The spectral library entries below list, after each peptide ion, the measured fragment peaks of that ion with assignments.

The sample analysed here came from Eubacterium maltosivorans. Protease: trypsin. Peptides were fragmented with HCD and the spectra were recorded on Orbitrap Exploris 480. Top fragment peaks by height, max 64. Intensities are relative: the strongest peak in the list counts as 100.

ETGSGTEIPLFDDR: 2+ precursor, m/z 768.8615
100.80	6.7
162.93	7.9
164.65	6.7
252.32	7.7
290.15	16.0 y2
497.20	14.6
515.20	7.7 b6-H2O
608.23	9.9
644.25	8.7 b7-H2O
762.37	100.0 y6
817.39	9.6
875.46	21.5 y7
1004.51	15.5 y8
1024.98	8.0
1080.74	8.1
1105.56	7.8 y9
1162.56	15.6 y10
1306.63	16.5 y12
Estimated probability: 0.99

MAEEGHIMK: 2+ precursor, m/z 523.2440
104.05	64.7 immonium M
129.10	26.9 y1-H2O
143.12	44.3
147.11	36.1 y1
171.11	68.8
173.09	34.8
175.09	100.0 a2
254.15	30.2
291.49	28.4
399.34	26.6
461.24	45.5
585.31	31.3 y5
589.29	70.9
702.38	81.5
714.36	32.4 y6
773.41	56.9
843.40	50.5 y7
874.46	79.3
914.43	55.9 y8
945.50	39.3
Estimated probability: 0.99